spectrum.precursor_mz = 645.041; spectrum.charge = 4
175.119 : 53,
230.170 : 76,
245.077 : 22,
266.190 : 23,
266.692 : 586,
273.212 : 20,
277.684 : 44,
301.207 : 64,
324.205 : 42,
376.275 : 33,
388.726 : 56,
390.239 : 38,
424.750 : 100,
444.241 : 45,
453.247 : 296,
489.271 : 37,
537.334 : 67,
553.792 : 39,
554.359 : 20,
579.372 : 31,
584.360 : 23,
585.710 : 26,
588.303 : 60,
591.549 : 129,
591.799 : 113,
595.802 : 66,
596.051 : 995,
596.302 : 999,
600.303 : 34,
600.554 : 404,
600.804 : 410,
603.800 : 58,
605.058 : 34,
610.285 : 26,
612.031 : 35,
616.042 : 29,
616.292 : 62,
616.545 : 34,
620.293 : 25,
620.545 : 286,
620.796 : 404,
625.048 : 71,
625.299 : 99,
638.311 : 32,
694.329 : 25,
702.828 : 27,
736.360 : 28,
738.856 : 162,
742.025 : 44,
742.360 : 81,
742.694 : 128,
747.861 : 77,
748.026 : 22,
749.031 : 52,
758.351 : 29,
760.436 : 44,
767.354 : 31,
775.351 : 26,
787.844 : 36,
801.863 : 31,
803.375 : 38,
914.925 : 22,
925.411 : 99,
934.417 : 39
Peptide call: [+229.1629]-APRPQS[+79.9663]EES[+79.9663]WDEEDK[+229.1629]R
Assignment confidence: confident
Mods: a TMT 6/10/11-plex tag on the N-terminus, phosphorylation on S6, phosphorylation on S9 and a TMT 6/10/11-plex tag on K15 | Calculated mass: 2576.1351 Da | Matched intensity: 34% | Bond coverage: 9 of 15 | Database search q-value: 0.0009 | Source protein: Secretogranin-1 (CHGB, P05060) | Protein positions: 372-387 | Order taken from the database: P2-R3, P4-Q5, S6-S9, W10-D11
Peak labels: y1+ = 175.119; whole tag = 230.170; y2++ = 266.692; a1+ = 273.212; b3++ = 277.684; b1+ = 301.207; y3++ = 324.205; y4++ = 388.726; b5++ = 390.239; b6-H3PO4++ = 424.750; y5-H2O++ = 444.241; y5++ = 453.247; b7-H3PO4++ = 489.271; b3-NH3+ = 537.334; b8-H3PO4++ = 553.792; b3+ = 554.359; y7++ = 603.800; precursor-H3PO4++++ = 620.545; precursor-H3PO4++++ isotope = 620.796; y8-H3PO4++ = 638.311; y9-H3PO4++ = 702.828; y10-H3PO4++ = 767.354; b11-H3PO4++ = 787.844

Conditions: Source species: Homo sapiens. Phosphoproteomic comparison of non-functioning pituitary neuroendocrine tumours grouped as non-invasive/non-recurrent, invasive and recurrent, aiming to find phosphorylation markers of recurrence after surgery. Tumour lysates were pooled per subgroup, TMT 4-plex labelled, combined, fractionated into 12 fractions and each fraction run in duplicate. Digestion was done with trypsin. Setup: LTQ Orbitrap, HCD.